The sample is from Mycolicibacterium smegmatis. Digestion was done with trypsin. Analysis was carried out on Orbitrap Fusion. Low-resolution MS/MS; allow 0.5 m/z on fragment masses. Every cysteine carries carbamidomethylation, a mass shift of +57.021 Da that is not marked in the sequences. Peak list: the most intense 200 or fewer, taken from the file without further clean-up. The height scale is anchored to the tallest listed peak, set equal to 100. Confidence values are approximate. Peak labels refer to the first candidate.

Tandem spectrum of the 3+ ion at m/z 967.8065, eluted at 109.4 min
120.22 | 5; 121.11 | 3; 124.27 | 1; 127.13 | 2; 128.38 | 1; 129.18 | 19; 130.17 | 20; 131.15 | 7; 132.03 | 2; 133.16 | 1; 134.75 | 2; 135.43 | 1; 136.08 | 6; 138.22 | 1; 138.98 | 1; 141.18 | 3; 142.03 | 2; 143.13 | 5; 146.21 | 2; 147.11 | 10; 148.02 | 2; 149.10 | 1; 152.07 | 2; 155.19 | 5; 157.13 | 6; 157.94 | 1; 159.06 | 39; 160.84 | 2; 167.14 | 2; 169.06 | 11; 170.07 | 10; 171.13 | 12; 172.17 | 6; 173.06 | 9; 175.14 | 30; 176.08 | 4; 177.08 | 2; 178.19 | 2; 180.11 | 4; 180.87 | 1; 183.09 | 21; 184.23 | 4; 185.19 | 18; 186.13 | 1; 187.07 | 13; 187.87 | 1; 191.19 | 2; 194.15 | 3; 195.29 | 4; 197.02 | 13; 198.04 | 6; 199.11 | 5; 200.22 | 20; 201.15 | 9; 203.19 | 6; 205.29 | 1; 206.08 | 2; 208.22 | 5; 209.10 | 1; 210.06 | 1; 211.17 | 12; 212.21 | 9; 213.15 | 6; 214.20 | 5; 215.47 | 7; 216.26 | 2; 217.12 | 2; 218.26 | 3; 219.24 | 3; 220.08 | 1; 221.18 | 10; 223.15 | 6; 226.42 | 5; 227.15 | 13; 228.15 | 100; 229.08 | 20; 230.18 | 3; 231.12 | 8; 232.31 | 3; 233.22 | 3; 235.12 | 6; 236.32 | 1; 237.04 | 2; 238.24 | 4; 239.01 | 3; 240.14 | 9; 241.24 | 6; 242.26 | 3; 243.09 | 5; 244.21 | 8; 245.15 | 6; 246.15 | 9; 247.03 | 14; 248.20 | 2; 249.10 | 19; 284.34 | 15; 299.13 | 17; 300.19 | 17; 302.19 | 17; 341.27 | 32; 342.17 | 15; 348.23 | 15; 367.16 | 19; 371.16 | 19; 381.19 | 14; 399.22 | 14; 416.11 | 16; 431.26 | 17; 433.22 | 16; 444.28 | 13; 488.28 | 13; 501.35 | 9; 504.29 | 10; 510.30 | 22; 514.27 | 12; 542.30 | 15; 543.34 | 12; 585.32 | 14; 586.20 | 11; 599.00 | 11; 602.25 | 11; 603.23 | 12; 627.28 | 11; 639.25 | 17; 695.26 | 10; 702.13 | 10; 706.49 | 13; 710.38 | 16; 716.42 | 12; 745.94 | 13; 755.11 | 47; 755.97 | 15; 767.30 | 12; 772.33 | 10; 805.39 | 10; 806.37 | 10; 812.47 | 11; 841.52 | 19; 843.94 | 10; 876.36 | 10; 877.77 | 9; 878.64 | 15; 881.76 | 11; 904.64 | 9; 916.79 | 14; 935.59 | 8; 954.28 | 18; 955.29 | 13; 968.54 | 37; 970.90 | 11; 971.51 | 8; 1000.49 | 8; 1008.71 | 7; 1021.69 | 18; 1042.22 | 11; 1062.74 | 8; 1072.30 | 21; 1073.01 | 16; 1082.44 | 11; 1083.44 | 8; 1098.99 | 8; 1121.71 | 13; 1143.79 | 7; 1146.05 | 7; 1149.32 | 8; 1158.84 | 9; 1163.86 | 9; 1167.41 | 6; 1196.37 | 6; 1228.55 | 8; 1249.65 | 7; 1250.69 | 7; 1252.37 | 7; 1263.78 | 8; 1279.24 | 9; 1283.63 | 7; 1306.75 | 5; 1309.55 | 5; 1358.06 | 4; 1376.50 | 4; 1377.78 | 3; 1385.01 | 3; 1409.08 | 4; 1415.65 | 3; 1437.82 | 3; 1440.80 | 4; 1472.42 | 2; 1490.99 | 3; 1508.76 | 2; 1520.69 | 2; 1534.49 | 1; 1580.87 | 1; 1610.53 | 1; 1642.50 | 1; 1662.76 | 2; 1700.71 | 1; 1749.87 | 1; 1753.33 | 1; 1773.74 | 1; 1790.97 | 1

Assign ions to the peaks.
147.11 [y1 +K], 510.30 [y4 +TFD], 639.25 [y5 +E], 710.38 [y6 +A], 841.52 [y7 +M], 1082.44 [y9 +KL], 706.49 [y12++ +EAE], 1508.76 [y13 +P], 755.11 [y13++], 812.47 [y14++ +D], 970.90 [y16++ +WM], 1021.69 [y17++ +T], 1072.30 [y18++ +T], 1121.71 [y19++ +V], 228.15 [b2 +LN], 341.27 [b3 +L], 129.18 [y1-H2O], 130.17 [y1-NH3], 244.21 [y2-H2O], 211.17 [b2-NH3], 200.22 [a2], 745.94 [b13++ or y13-H2O++], 120.22 [Imm-F], 159.06 [Imm-W], 1083.44 [y9 13C]

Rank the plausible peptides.
1. LNLATFVTTWMDPEAEKLMAETFDK [99%]